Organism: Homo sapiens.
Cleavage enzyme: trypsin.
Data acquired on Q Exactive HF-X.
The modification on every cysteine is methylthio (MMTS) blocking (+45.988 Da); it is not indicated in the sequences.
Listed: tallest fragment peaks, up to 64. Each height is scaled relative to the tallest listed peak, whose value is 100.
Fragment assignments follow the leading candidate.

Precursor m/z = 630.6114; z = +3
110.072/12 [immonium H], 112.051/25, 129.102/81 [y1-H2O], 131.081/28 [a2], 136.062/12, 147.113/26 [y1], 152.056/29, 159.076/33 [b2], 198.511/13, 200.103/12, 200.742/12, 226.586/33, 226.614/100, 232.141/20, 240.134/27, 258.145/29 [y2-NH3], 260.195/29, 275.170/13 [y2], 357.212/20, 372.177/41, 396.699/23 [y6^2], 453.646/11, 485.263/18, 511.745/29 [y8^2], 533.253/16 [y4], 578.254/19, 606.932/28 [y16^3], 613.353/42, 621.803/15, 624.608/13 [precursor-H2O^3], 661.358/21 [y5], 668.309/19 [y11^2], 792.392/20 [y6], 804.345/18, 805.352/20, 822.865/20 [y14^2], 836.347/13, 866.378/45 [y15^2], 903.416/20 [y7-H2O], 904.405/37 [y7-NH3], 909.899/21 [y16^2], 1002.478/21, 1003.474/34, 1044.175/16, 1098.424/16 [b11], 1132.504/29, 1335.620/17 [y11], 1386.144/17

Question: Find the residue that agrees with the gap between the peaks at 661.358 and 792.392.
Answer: Delta = 131.034; match: methionine (M) (residue mass 131.040).

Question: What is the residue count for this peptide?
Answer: 17 residues long.

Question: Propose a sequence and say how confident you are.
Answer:
  ASSGDHPTDTEMKEEQK [99%]